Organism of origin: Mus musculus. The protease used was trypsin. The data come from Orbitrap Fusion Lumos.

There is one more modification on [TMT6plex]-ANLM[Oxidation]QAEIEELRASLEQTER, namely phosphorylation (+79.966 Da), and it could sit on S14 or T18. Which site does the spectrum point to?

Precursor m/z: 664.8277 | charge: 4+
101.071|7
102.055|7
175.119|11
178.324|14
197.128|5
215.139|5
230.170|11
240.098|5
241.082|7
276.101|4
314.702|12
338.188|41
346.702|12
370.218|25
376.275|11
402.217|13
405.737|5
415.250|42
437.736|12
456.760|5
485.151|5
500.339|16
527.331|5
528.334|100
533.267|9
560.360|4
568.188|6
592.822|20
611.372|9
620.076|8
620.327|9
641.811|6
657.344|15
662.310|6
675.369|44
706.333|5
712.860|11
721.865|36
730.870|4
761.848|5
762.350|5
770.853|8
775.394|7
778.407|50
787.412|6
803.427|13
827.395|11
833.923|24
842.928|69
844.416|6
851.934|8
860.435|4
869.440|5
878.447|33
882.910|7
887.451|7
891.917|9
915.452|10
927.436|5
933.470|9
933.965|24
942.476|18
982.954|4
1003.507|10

The observation of y4 at 533.267, y5 at 662.310 and y6 at 775.394 is consistent with S14 and inconsistent with T18. The modification is assigned to S14: [TMT6plex]-ANLM[Oxidation]QAEIEELRAS[Phospho]LEQTER.

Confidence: 99%
Explained peaks: 175.119 is y1, 533.267 is y4, 662.310 is y5, 775.394 is y6, 641.811 is y10^2+, 706.333 is y11^2+, 770.853 is y12^2+, 827.395 is y13^2+, 891.917 is y14^2+, 927.436 is y15^2+, 415.250 is b2, 528.334 is b3, 675.369 is b4, 803.427 is b5, 1003.507 is b7, 844.416 is y7-H3PO4, 915.452 is y8-H3PO4, 592.822 is y10-H3PO4^2+, 657.344 is y11-H3PO4^2+, 721.865 is y12-H3PO4^2+, 761.848 is y12-H2O^2+, 778.407 is y13-H3PO4^2+, 842.928 is y14-H3PO4^2+, 882.910 is y14-H2O^2+, 878.447 is y15-H3PO4^2+, 942.476 is y16-H3PO4^2+, 982.954 is y16-NH3^2+, 611.372 is b4-CH4SO, 500.339 is a3, 276.101 is int. M[Oxidation]Q, 101.071 is imm Q, 102.055 is imm E, 230.170 is cleaved tag, 762.350 is y12-H2O^2+ M+1